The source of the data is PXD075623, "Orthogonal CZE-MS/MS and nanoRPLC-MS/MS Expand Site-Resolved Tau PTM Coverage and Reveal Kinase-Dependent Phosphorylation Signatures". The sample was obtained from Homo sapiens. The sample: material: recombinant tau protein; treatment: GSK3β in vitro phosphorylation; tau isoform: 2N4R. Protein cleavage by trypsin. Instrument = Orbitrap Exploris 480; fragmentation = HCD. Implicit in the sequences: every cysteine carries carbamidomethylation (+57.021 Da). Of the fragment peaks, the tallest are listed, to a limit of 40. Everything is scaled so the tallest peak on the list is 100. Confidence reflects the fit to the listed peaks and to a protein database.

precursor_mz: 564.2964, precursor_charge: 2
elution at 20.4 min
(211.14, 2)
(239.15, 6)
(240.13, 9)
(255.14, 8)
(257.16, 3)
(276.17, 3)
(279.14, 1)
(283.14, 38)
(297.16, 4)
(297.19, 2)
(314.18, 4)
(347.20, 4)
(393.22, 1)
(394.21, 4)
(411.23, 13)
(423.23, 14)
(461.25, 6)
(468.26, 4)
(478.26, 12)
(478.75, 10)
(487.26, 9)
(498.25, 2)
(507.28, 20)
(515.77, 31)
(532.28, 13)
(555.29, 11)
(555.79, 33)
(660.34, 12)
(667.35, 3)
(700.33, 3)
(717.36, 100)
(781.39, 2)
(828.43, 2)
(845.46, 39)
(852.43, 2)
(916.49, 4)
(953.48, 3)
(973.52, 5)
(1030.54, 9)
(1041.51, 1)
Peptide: PGQKGQANATR
Assignment confidence: 0.99
Also possible: none
PTMs: none
Theoretical neutral mass: 1126.5843 Da
Precursor mass error: -5.4 ppm
Matched intensity: 89%
Bonds covered: 10 of 10
Protein: Microtubule-associated protein tau (MAPT, P10636)
Position in protein: 477-487
Termini: one end was not made by the enzyme
Annotation:
  255.14 a3+
  257.16 QK internal
  276.17 y2+
  283.14 b3+
  314.18 GQK internal
  347.20 y3+
  393.22 b4-H2O+
  394.21 b4-NH3+
  411.23 b4+
  423.23 y8++
  461.25 y4+
  468.26 b5+
  478.26 y9-H2O++
  478.75 y9-NH3++
  487.26 y9++
  515.77 y10++
  532.28 y5+
  555.29 parent-H2O++
  555.79 parent-NH3++
  660.34 y6+
  667.35 b7+
  700.33 y7-NH3+
  717.36 y7+
  781.39 b8+
  828.43 y8-NH3+
  845.46 y8+
  852.43 b9+
  953.48 b10+
  973.52 y9+
  1030.54 y10+